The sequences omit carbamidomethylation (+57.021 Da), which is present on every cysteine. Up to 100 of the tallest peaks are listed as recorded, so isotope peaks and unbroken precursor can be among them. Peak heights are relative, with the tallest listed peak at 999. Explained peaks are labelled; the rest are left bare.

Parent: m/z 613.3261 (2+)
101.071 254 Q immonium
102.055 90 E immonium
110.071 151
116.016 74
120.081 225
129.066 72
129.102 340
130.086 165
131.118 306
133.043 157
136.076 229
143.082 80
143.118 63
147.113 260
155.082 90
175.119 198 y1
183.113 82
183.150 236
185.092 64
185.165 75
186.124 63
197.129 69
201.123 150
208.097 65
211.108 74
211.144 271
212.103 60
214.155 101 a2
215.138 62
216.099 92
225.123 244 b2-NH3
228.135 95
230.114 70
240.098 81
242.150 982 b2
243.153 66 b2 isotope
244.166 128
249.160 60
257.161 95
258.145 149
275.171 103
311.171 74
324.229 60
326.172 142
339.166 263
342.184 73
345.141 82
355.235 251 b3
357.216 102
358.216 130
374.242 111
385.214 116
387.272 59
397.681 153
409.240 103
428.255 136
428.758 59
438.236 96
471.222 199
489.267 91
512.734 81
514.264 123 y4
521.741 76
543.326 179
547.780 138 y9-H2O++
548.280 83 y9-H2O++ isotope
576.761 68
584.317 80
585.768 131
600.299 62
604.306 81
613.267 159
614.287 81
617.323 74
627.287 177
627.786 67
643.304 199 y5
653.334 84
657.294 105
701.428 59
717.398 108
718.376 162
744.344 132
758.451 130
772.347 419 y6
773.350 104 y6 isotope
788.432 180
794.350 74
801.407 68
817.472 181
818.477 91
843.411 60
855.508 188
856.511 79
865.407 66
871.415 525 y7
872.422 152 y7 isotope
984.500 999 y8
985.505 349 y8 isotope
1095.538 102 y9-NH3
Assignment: IQLVEEELD(-18.01)R
Probability: 0.80
Lower-ranked matches: IQLVEEE(-18.01)LDR (prob. 0.05); anything else (prob. 0.15)

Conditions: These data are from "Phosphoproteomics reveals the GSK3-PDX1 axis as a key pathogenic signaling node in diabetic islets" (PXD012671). The study covers Homo sapiens and Mus musculus. Conditions of this sample: material: pancreatic islets. Protease used: trypsin. Data were collected with HCD fragmentation on Q Exactive.